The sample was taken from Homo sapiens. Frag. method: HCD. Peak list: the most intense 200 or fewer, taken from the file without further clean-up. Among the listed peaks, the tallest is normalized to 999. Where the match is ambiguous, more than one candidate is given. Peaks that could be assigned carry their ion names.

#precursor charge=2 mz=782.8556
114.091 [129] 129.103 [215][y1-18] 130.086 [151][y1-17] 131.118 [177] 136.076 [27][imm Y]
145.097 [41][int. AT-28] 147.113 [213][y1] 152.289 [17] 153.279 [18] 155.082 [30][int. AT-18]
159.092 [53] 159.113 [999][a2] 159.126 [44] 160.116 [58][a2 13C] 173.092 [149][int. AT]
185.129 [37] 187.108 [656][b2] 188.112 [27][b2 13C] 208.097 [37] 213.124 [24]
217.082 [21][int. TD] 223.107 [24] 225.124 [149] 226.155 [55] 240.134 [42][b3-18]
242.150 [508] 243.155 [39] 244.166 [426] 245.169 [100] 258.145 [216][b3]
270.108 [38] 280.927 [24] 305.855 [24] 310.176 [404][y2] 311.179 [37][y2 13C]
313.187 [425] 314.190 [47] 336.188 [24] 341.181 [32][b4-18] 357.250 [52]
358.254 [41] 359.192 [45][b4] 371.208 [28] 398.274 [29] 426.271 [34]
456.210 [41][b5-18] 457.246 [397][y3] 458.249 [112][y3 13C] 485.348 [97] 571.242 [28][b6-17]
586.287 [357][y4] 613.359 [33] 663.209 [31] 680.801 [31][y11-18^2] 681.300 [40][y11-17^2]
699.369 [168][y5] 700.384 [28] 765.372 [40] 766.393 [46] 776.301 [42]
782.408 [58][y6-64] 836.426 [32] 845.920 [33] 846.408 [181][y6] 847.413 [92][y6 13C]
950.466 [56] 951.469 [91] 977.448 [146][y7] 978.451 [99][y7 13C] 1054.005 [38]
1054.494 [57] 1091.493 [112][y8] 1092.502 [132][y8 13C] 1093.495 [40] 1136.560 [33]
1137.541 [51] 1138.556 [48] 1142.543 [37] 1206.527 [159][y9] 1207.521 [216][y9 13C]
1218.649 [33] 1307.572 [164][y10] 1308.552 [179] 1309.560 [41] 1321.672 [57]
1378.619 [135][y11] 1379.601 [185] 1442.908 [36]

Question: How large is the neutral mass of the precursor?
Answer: 1563.697 Da, obtained as 2 × (m/z − 1.00728).

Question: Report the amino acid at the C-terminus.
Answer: The residue is lysine (K).

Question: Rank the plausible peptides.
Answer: SVATDNMM(ox)LEFYK
Confidence: 98%
Lower-ranked matches: nothing close